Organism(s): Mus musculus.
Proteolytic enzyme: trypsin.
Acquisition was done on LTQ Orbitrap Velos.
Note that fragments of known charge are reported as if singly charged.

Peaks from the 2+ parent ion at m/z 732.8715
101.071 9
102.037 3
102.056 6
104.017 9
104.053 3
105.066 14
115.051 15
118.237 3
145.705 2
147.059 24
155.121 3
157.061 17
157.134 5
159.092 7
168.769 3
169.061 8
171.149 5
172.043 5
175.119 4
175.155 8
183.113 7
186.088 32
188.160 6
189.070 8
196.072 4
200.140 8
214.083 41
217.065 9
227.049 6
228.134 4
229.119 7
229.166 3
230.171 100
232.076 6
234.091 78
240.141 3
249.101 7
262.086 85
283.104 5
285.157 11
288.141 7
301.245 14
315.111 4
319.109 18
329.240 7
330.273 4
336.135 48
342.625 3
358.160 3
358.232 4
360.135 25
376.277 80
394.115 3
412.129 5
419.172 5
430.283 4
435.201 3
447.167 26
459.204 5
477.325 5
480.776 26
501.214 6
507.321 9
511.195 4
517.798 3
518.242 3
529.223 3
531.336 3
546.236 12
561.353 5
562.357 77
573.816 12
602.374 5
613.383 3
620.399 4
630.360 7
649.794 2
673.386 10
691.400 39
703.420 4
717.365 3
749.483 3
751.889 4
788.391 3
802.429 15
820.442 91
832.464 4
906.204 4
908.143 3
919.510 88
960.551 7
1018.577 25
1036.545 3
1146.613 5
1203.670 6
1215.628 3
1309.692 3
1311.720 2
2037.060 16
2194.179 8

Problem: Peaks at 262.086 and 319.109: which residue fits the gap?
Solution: The observed gap, 57.023, agrees with the residue mass of glycine (G), 57.021.

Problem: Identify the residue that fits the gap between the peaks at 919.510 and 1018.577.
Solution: The spacing of 99.067 matches valine (V), whose residue mass is 99.068.

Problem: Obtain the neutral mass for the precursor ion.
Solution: The expression (m/z − 1.00728) × 2 evaluates to 1463.728 Da.

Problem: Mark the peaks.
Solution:
m/z 376.277: y1
m/z 562.357: y2
m/z 691.400: y3
m/z 820.442: y4
m/z 919.510: y5
m/z 1018.577: y6
m/z 1203.670: y8
m/z 262.086: b2
m/z 319.109: b3
m/z 447.167: b4
m/z 546.236: b5
m/z 673.386: y3-H2O
m/z 802.429: y4-H2O
m/z 234.091: a2
m/z 419.172: a4
m/z 518.242: a5
m/z 186.088: GQ internal
m/z 200.140: QV-CO internal
m/z 228.134: QV internal
m/z 229.119: VE internal
m/z 232.076: C[+71.0371]G internal
m/z 285.157: GQV internal
m/z 358.160: VEE internal
m/z 360.135: C[+71.0371]GQ internal
m/z 459.204: C[+71.0371]GQV internal
m/z 101.071: immonium Q
m/z 102.056: immonium E
m/z 159.092: immonium W
m/z 230.171: tag ion

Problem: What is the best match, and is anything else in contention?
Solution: SC[+71.0371]GQVVEEWK[+229.1629] 99%

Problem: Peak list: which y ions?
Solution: y1, y2, y3, y4, y5, y6 and y8.

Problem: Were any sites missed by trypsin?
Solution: No missed sites.